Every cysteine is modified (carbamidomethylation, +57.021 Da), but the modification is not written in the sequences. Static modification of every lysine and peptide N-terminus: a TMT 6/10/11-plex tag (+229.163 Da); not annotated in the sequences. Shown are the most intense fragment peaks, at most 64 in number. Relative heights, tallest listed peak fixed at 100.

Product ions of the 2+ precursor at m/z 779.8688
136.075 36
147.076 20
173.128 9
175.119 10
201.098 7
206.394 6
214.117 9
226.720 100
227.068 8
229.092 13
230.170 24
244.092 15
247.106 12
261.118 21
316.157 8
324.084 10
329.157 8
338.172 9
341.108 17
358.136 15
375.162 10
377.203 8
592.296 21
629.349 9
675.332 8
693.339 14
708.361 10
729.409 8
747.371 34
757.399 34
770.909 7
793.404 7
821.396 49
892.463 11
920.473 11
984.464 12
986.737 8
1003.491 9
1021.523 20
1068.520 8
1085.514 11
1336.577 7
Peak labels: [(147.076, "y1+"), (261.118, "y2+"), (375.162, "y3+"), (377.203, "b1+"), (592.296, "b4+"), (693.339, "b5+"), (821.396, "b6+"), (984.464, "b7+"), (1085.514, "b8+"), (244.092, "y2-NH3+"), (358.136, "y3-NH3+"), (629.349, "b5-CH4SO+"), (675.332, "b5-H2O+"), (757.399, "b6-CH4SO+"), (920.473, "b7-CH4SO+"), (1021.523, "b8-CH4SO+"), (793.404, "a6+"), (136.075, "imm. Y"), (230.170, "tag ion")]
Plausible peptides:
#1 M(+15.99)GGTTQYTVNNQ, probability 0.99
Modified residues: oxidation on M1; Error: -4.2 ppm; Bonds covered: 9 of 11; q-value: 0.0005; Observed mass: 1557.723 Da; Peptide ends: one end was not made by the enzyme

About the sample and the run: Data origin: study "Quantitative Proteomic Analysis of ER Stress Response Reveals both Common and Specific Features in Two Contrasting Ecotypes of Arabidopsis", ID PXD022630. The origin of the sample is Arabidopsis thaliana. Whole 9-day-old seedlings treated 12 h with 5 µg/mL tunicamycin or untreated; urea lysis, TCA precipitation, trypsin digestion, TMT labelling, high-pH reverse-phase fractionation, nanoLC-MS/MS on Q Exactive Plus. Conditions of this sample: material: whole seedlings. The peptides come from proteins digested with trypsin. The technique used to fragment the peptides was HCD.